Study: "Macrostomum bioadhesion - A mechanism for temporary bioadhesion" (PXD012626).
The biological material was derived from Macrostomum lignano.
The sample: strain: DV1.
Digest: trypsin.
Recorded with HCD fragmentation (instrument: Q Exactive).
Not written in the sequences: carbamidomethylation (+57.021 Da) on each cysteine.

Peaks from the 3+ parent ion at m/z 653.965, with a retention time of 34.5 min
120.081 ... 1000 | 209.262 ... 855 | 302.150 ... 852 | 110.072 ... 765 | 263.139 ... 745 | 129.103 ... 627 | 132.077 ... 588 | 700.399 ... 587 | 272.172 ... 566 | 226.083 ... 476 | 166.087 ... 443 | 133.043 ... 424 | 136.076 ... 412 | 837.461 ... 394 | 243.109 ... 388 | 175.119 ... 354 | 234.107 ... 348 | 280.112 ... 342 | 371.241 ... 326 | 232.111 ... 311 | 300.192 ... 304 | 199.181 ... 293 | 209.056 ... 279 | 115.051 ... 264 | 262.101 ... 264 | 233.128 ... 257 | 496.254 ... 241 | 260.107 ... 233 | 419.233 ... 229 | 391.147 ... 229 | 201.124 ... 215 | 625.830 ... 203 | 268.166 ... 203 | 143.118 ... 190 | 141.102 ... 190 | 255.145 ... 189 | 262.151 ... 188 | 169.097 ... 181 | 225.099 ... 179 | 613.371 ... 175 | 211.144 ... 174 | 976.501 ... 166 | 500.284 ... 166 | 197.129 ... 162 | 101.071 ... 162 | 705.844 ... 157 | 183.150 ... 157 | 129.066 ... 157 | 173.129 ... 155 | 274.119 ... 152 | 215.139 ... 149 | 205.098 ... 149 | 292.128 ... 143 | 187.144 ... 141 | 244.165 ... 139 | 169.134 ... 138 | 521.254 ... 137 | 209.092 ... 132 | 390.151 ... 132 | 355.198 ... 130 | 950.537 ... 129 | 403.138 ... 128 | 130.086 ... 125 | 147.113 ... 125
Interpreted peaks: 175.119 [y1], 272.172 [y2], 371.241 [y3], 500.284 [y4], 613.371 [y5], 700.399 [y6], 837.461 [y7], 419.233 [y7++], 950.537 [y8], 625.830 [y11++], 705.844 [y12++], 243.109 [b2], 403.138 [b3], 255.145 [y2-NH3], 225.099 [b2-H2O], 226.083 [b2-NH3], 101.071 [imm Q], 110.072 [imm H], 120.081 [imm F], 133.043 [imm C(cam)]
Hits:
1) NQCFCGNELHSIEVPR (0.99)
Calculated monoisotopic mass: 1958.8727 Da
Backbone bonds with an ion: 12 of 15
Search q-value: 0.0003
Neutral mass: 1958.873 Da
Order not fixed by the main ion series: N1-Q2, G6-E8